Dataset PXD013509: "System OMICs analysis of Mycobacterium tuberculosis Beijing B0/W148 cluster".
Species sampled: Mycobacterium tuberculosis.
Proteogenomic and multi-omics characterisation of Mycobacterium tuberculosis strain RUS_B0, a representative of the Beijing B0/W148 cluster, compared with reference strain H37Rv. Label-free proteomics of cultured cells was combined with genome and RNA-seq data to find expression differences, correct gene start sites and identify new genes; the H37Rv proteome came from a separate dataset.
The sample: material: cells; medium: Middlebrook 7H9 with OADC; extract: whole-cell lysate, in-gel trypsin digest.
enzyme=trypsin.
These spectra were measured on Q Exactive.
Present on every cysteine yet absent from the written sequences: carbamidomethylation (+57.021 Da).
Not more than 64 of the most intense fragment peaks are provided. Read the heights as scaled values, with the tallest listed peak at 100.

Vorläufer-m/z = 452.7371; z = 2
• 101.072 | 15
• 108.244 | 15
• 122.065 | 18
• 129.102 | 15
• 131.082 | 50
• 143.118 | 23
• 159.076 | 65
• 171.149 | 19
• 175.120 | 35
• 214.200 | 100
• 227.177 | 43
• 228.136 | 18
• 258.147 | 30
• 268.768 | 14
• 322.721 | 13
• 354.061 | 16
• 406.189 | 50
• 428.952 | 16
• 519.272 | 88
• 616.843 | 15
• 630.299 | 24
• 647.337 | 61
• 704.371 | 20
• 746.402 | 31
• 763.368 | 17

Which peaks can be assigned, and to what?
Imm-Q at 101.072, a2 at 131.082, b2 at 159.076, y1 at 175.120, VQ internal at 228.136, b3 at 258.147, y3 at 406.189, y4 at 519.272, y5-NH3 at 630.299, y5 at 647.337, y6 at 746.402

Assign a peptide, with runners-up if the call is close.
SAVQLACR
Confidence in the match: high, 99%

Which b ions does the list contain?
b2 and b3.